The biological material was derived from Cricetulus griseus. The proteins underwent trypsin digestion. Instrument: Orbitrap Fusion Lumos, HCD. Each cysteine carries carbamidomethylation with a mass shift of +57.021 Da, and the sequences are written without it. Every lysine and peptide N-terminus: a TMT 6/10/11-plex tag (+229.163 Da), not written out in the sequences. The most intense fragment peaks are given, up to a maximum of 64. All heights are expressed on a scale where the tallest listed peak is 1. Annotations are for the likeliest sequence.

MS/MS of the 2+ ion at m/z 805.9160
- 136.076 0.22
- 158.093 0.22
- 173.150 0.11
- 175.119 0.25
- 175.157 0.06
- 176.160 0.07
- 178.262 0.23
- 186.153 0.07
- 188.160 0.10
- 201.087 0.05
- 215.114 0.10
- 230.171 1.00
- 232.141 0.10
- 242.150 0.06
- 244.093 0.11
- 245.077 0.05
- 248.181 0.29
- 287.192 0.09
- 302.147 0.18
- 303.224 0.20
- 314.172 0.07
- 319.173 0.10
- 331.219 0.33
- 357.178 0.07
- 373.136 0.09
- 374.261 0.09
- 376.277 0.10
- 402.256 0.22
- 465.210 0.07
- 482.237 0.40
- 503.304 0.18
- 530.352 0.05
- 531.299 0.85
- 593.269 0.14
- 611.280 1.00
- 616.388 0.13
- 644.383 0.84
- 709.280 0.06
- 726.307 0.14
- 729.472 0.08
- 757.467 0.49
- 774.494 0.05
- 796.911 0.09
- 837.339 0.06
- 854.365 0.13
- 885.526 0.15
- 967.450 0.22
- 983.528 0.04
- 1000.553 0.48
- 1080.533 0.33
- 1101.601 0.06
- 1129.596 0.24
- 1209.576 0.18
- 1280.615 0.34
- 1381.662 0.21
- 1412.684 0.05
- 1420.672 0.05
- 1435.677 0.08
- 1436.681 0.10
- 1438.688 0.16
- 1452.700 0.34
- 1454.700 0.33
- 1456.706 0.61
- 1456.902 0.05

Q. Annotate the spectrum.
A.
- 175.119: y1 +R
- 232.141: y2 +G
- 319.173: y3 +S
- 482.237: y4 +Y
- 611.280: y5 +E
- 726.307: y6 +D
- 854.365: y7 +Q
- 967.450: y8 +L
- 1080.533: y9 +L
- 1209.576: y10 +E
- 1280.615: y11 +A
- 331.219: b1 +T
- 402.256: b2 +A
- 531.299: b3 +E
- 644.383: b4 +L
- 757.467: b5 +L
- 885.526: b6 +Q
- 1000.553: b7 +D
- 1129.596: b8 +E
- 158.093: y1-NH3
- 215.114: y2-NH3
- 302.147: y3-NH3
- 465.210: y4-NH3
- 593.269: y5-H2O
- 709.280: y6-NH3
- 837.339: y7-NH3
- 983.528: b7-NH3
- 303.224: a1
- 374.261: a2
- 503.304: a3
- 616.388: a4
- 729.472: a5
- 1101.601: a8
- 796.911: p-H2O²⁺
- 201.087: int. AE
- 242.150: int. LQ
- 244.093: int. QD
- 245.077: int. DE
- 314.172: int. AEL
- 357.178: int. LQD
- 373.136: int. QDE
- 136.076: immonium Y
- 230.171: cleaved tag

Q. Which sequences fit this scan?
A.
- TAELLQDEYSGR | near certain, 99%

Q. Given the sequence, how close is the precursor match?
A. Theoretical m/z = 805.9148, thus error = +1.5 ppm.